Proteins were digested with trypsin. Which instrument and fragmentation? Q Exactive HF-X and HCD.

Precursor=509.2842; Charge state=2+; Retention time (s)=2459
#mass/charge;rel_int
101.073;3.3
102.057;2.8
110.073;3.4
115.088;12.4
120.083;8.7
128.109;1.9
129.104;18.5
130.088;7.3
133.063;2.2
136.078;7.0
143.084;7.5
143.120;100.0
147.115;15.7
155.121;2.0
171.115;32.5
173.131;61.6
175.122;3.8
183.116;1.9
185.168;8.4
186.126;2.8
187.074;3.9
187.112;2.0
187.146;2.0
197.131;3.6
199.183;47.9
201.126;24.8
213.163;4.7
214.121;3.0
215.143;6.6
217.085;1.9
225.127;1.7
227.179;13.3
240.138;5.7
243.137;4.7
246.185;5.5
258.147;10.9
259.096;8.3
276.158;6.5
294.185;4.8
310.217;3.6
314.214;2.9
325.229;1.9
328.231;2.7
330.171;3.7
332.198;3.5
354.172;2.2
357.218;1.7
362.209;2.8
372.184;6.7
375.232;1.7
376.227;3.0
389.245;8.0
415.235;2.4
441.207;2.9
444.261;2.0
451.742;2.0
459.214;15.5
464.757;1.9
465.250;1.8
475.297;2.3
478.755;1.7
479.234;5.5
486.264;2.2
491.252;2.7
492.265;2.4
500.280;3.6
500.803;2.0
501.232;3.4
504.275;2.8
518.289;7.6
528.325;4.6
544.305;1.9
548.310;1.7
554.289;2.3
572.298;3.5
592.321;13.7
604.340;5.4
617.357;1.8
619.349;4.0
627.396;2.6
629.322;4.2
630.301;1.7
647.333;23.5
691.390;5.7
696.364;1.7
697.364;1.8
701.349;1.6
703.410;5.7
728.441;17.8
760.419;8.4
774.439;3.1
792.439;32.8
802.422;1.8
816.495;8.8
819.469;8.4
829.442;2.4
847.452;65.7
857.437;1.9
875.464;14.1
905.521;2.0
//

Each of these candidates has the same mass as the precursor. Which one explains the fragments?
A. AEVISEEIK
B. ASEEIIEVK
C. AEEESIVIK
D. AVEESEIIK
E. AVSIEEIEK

Option E. b and y ion matches: 5 for A, 2 for B, 1 for C, 3 for D and 11 for E.

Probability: 99%
Interpreted peaks:
  102.057 imm. E
  129.104 y1-H2O
  130.088 y1-NH3
  143.120 a2
  147.115 y1
  171.115 b2
  240.138 b3-H2O
  258.147 b3
  276.158 y2
  330.171 internal SIE
  354.172 internal IEE-H2O
  372.184 internal IEE
  389.245 y3
  459.214 internal SIEE
  464.757 y8-H2O²⁺
  465.250 y8-NH3²⁺
  500.280 b5
  518.289 y4
  629.322 b6
  630.301 y5-NH3
  647.333 y5
  760.419 y6
  829.442 y7-H2O
  847.452 y7